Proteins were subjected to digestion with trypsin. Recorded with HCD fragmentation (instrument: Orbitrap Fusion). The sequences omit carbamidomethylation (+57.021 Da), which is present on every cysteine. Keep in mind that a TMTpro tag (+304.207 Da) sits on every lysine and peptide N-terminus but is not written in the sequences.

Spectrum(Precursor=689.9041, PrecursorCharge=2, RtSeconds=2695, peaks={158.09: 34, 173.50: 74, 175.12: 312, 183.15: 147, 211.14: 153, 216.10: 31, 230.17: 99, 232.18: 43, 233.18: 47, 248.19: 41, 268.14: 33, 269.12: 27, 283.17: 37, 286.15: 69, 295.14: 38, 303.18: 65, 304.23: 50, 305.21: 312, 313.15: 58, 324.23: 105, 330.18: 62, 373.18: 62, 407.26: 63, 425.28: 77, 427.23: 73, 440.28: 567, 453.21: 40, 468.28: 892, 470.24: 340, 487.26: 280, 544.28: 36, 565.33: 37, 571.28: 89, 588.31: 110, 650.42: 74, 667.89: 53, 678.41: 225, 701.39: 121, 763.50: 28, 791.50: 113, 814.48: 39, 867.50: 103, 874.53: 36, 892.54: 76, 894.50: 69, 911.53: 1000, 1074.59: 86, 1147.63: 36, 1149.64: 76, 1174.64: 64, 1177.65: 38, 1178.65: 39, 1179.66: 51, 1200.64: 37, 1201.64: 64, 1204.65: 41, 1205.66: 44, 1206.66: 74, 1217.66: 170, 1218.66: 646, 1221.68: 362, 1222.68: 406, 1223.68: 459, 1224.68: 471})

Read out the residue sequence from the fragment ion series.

The precursor has m/z 689.9041 and charge 2+, which gives a neutral mass of 1377.794 Da.

Start at 19.018 (water plus a proton) and follow the y series from the C-terminus:
y1 175.12: +156.10 = R
y2 303.18: +128.06 = Q
y4 487.26: +184.08 = a gap consistent with P + S
y5 588.31: +101.05 = T
y6 701.39: +113.08 = L/I
y7 814.48: +113.09 = L/I
y8 911.53: +97.05 = P
From: last y ion; to: whole peptide (MH+); difference: 467.27 = Y with the terminal +304.21

b series (read from the N-terminus; start 1.007, a proton):
b1 468.28: +467.27 = Y with the terminal +304.21
b2 565.33: +97.05 = P
b3 678.41: +113.08 = L/I
b4 791.50: +113.09 = L/I
b5 892.54: +101.04 = T

Partial sequence: YPLLT{184.08}QR. I and L are not distinguished.

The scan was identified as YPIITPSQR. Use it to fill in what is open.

184.08: PS, 184.085 by calculation
The whole peptide comes to 1377.794 Da, against 1377.794 measured.

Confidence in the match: 99%
Assignments:
- y8, 911.53
- b1, 468.28
- a1, 440.28
- y4-NH3, 470.24
- whole tag, 305.21
- y1, 175.12
- y4, 487.26
- b3, 678.41
- internal-PI, 211.14
- internal-PI-CO, 183.15
- y6, 701.39
- b4, 791.50
- y5, 588.31
- internal-PII, 324.23
- y5-NH3, 571.28
- internal-PIIT, 425.28
- b5, 892.54
- a3, 650.42
- y2-NH3, 286.15
- y8-NH3, 894.50
- y2, 303.18
- y3-NH3, 373.18
- internal-PSQ, 313.15
- y7, 814.48
- internal-PSQ-H2O, 295.14
- b2, 565.33
- b5-H2O, 874.53
- y1-NH3, 158.09
- internal-SQ, 216.10
- a4, 763.50